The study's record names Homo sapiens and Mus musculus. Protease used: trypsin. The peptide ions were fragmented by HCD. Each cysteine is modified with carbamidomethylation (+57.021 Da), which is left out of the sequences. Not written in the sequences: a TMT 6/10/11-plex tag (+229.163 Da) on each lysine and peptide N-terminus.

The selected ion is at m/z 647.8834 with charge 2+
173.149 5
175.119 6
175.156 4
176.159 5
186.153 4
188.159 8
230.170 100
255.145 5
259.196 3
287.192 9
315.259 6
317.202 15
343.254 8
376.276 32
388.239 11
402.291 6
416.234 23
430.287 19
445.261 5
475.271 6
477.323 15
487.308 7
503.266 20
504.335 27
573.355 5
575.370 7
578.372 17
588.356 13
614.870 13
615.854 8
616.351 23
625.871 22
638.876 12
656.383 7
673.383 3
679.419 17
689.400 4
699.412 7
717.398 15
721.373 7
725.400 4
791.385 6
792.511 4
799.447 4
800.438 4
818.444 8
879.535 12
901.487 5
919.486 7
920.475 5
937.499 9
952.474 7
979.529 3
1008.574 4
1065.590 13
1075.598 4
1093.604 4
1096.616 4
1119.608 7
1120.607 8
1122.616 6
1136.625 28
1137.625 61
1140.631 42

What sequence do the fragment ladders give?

A precursor at m/z 647.8834 with charge 2+ means a neutral mass of 1293.752 Da.

From the C-terminus, the y series, with water plus one proton (19.018) as its origin:
y1 376.276: +357.258 = K(+229.16)
y2 477.323: +101.047 = T
y3 578.372: +101.049 = T
y4 679.419: +101.047 = T
y6 879.535: +200.116 = possibly L/I + S, or T + V
y7 1008.574: +129.039 = E
Last y -> MH+ (whole peptide): 286.19 = G with the terminal +229.16

For the b series, read from the N-terminus and start from a proton (1.007):
b1 287.192: +286.185 = G with the terminal +229.16
b2 416.234: +129.042 = E
b3 503.266: +87.032 = S
b4 616.351: +113.085 = L/I
b5 717.398: +101.047 = T
b6 818.444: +101.046 = T
b7 919.486: +101.042 = T
The whole peptide (MH+ - H2O) lies 357.26 above the last b ion, matching K(+229.16)

Result: GESLTTTK, 1293.755 Da (calculated). These steps cannot tell L from I.

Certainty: 99%
Fragment ions: 230.170 [intact tag] | 259.196 [a1] | 287.192 [b1] | 376.276 [y1] | 388.239 [a2] | 416.234 [b2] | 475.271 [a3] | 477.323 [y2] | 503.266 [b3] | 578.372 [y3] | 588.356 [a4] | 616.351 [b4] | 638.876 [parent-H2O^2+] | 679.419 [y4] | 689.400 [a5] | 717.398 [b5] | 800.438 [b6-H2O] | 818.444 [b6] | 879.535 [y6] | 901.487 [b7-H2O] | 919.486 [b7] | 1008.574 [y7]